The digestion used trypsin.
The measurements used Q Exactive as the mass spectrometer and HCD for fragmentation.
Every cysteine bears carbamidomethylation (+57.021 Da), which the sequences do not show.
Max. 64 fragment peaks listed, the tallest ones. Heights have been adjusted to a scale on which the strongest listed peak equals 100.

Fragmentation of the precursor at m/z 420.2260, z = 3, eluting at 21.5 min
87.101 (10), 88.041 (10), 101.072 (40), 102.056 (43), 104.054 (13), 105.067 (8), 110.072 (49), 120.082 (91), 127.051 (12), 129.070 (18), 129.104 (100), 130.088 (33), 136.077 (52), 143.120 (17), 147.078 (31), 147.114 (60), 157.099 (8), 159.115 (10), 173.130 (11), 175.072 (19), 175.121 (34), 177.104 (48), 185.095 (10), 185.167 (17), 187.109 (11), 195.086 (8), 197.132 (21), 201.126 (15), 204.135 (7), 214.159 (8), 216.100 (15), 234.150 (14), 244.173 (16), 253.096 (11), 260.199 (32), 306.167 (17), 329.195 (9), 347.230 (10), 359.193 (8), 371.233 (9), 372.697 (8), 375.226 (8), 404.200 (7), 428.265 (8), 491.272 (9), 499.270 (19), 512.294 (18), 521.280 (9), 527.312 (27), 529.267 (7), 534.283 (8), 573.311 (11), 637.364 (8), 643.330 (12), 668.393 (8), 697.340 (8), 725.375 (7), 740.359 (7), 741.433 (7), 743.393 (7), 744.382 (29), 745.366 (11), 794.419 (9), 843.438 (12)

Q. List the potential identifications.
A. SSQLVTMHDLK 0.99

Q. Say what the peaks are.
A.
y1: 147.11
y2: 260.20
y3: 375.23
y4: 512.29
y5: 643.33
y6: 744.38
y6 2+: 372.70
y7: 843.44
b2: 175.07
y1-H2O: 129.10
y1-NH3: 130.09
y9-NH3 2+: 534.28
a2: 147.08
D immonium: 88.04
Q immonium: 101.07
M immonium: 104.05
H immonium: 110.07

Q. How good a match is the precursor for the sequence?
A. m/z (calc) = 420.2202; error = +13.8 ppm.

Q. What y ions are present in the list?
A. y1, y2, y3, y4, y5, y6 and y7.